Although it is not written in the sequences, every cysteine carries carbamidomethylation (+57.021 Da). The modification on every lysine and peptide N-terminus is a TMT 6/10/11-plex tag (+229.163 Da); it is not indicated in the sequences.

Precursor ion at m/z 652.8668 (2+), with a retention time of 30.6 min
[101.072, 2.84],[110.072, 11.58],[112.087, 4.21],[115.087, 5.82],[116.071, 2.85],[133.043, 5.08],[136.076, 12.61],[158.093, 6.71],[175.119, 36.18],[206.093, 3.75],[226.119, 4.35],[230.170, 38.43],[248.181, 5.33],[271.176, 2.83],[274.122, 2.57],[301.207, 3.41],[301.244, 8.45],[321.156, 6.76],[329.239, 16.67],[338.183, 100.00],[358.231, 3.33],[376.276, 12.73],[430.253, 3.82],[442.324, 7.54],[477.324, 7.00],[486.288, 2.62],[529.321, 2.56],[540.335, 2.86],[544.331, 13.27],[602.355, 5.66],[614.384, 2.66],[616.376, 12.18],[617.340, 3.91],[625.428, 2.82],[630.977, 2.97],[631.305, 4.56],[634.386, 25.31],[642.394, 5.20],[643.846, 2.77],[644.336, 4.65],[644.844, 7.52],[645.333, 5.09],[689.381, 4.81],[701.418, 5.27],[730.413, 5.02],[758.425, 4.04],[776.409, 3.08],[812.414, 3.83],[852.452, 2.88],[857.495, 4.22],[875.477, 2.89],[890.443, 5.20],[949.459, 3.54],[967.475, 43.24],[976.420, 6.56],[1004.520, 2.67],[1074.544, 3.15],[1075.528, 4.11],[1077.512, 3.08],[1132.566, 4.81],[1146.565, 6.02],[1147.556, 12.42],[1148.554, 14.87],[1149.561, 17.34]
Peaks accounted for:
ion	m/z
immonium R-NH3	112.087
immonium C(cam)	133.043
y1-NH3	158.093
y1	175.119
tag ion	230.170
y2-NH3	271.176
b1	301.207
b2	430.253
b3	529.321
b6	758.425
y7	776.409
b7	857.495
y8	875.477
y9	1004.520
Candidate: AEVASAVCLR 90%
Elemental formula: C52[13C]4H98N15[15N]O17S
Theoretical neutral mass: 1303.7121 Da
Error: +5.3 ppm
Matched intensity: 21%
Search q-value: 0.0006
Source protein: Dual E2 ubiquitin-conjugating enzyme/E3 ubiquitin-protein ligase BIRC6 (Birc6, A0A0G2JZ53)
Location: 3362-3371
Protein's organism: Rattus norvegicus
Precursor neutral mass: 1303.719 Da
Order taken from the database: A4-A6, C8-L9
Likely also present: VLCSYDYR/2 at m/z 652.83, with y2 338.183, b2 442.324, b3 602.355, b4 689.381, b5 852.452, b6 967.475, y7 976.420

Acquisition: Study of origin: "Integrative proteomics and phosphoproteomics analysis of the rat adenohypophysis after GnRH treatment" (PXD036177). The sample was taken from Rattus norvegicus. Conditions of this sample: material: adenohypophysis; multiplexed conditions: negative control and GnRH (gonadorelin) treated. Peptides were produced with trypsin as the protease. Fragment spectra were generated by HCD and measured on Q Exactive HF.